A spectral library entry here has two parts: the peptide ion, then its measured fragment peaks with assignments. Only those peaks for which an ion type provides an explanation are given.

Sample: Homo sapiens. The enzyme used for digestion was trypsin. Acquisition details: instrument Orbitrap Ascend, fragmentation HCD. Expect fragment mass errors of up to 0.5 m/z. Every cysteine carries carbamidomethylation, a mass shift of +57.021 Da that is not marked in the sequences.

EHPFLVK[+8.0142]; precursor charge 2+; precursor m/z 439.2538
mz 110.10 | int 452 | id Imm-H
mz 137.13 | int 708 | id y1-H2O
mz 155.08 | int 588 | id y1
mz 239.13 | int 178 | id a2
mz 254.14 | int 352 | id y2
mz 267.02 | int 778 | id b2
mz 364.13 | int 160 | id b3
mz 367.22 | int 271 | id y3
mz 430.14 | int 230 | id precursor-H2O²⁺
mz 511.21 | int 123 | id b4
mz 514.30 | int 213 | id y4
mz 611.41 | int 999 | id y5
mz 612.26 | int 136 | id y5 13C
Probability: 99%

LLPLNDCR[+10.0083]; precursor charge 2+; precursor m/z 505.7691
mz 167.17 | int 23 | id y1-H2O
mz 185.11 | int 36 | id y1
mz 199.16 | int 278 | id a2
mz 227.17 | int 71 | id b2
mz 327.20 | int 38 | id y2-H2O
mz 345.09 | int 387 | id y2
mz 392.65 | int 810 | id y6²⁺
mz 440.19 | int 126 | id y7-H2O²⁺
mz 460.20 | int 45 | id y3
mz 556.20 | int 20 | id y4-H2O
mz 574.27 | int 547 | id y4
mz 687.36 | int 463 | id y5
mz 688.46 | int 24 | id y5 13C
mz 766.41 | int 47 | id y6-H2O
mz 784.41 | int 999 | id y6
mz 785.47 | int 32 | id y6 13C
mz 879.43 | int 120 | id y7-H2O
Probability: 99%

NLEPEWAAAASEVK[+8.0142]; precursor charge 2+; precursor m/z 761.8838
mz 137.21 | int 30 | id y1-H2O
mz 155.10 | int 54 | id y1
mz 159.08 | int 25 | id Imm-W
mz 200.16 | int 349 | id a2
mz 211.05 | int 157 | id b2-NH3
mz 228.08 | int 304 | id b2
mz 254.16 | int 38 | id y2
mz 339.17 | int 45 | id b3-H2O
mz 340.12 | int 81 | id b3-NH3
mz 357.13 | int 292 | id b3
mz 358.12 | int 27 | id b3 13C
mz 470.34 | int 68 | id y4
mz 524.25 | int 33 | id y5-NH3
mz 541.32 | int 124 | id y5
mz 555.24 | int 53 | id a5
mz 583.75 | int 142 | id y11²⁺
mz 612.38 | int 132 | id y6
mz 683.44 | int 202 | id y7
mz 684.27 | int 26 | id y7 13C
mz 754.49 | int 210 | id y8
mz 940.54 | int 230 | id y9
mz 1051.65 | int 26 | id y10-H2O
mz 1069.55 | int 78 | id y10
mz 1148.65 | int 34 | id y11-H2O
mz 1166.65 | int 999 | id y11
mz 1167.71 | int 47 | id y11 13C
mz 1277.61 | int 50 | id y12-H2O
mz 1295.64 | int 118 | id y12
Probability: 99%

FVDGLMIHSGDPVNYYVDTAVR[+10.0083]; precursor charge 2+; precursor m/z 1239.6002
mz 185.06 | int 69 | id y1
mz 362.20 | int 72 | id b3
mz 456.28 | int 353 | id y4
mz 504.26 | int 124 | id a5
mz 532.27 | int 108 | id b5
mz 571.34 | int 127 | id y5
mz 635.28 | int 63 | id a6
mz 645.40 | int 58 | id b6-H2O
mz 663.31 | int 118 | id b6
mz 670.46 | int 72 | id y6
mz 748.38 | int 52 | id a7
mz 776.52 | int 50 | id b7
mz 833.49 | int 99 | id y7
mz 851.91 | int 251 | id y15²⁺
mz 885.49 | int 68 | id a8
mz 908.47 | int 76 | id y16²⁺
mz 913.50 | int 205 | id b8
mz 974.04 | int 114 | id y17²⁺
mz 996.52 | int 105 | id y8
mz 1000.56 | int 122 | id b9
mz 1030.44 | int 50 | id y18²⁺
mz 1058.98 | int 210 | id y19²⁺
mz 1110.58 | int 154 | id y9
mz 1116.84 | int 88 | id y20²⁺
mz 1172.55 | int 343 | id b11
mz 1173.56 | int 78 | id b11 13C
mz 1230.65 | int 225 | id precursor-H2O²⁺
mz 1306.67 | int 999 | id y11
mz 1307.58 | int 104 | id y11 13C
mz 1421.58 | int 74 | id y12
mz 1478.70 | int 202 | id y13
mz 1565.72 | int 470 | id y14
mz 1566.67 | int 75 | id y14 13C
mz 1702.72 | int 531 | id y15
mz 1815.76 | int 129 | id y16
mz 1946.79 | int 64 | id y17
Probability: 99%

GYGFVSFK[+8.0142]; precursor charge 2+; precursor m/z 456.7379
mz 120.09 | int 219 | id Imm-F
mz 136.07 | int 885 | id Imm-Y
mz 155.11 | int 128 | id y1
mz 193.09 | int 999 | id a2
mz 221.13 | int 118 | id b2
mz 302.17 | int 221 | id y2
mz 389.22 | int 407 | id y3
mz 447.74 | int 59 | id precursor-H2O²⁺
mz 488.29 | int 180 | id y4
mz 635.42 | int 104 | id y5
mz 692.46 | int 951 | id y6
Probability: 99%

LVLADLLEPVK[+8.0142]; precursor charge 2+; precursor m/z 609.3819
mz 137.11 | int 98 | id y1-H2O
mz 155.11 | int 86 | id y1
mz 185.19 | int 799 | id a2
mz 213.13 | int 345 | id b2
mz 254.10 | int 68 | id y2
mz 326.24 | int 72 | id b3
mz 351.16 | int 449 | id y3
mz 411.18 | int 51 | id y7²⁺
mz 462.25 | int 98 | id y4-H2O
mz 480.25 | int 155 | id y4
mz 512.32 | int 50 | id b5
mz 593.39 | int 142 | id y5
mz 706.42 | int 192 | id y6
mz 821.53 | int 381 | id y7
mz 892.52 | int 575 | id y8
mz 1005.65 | int 999 | id y9
mz 1006.69 | int 62 | id y9 13C
mz 1104.59 | int 163 | id y10
Probability: 99%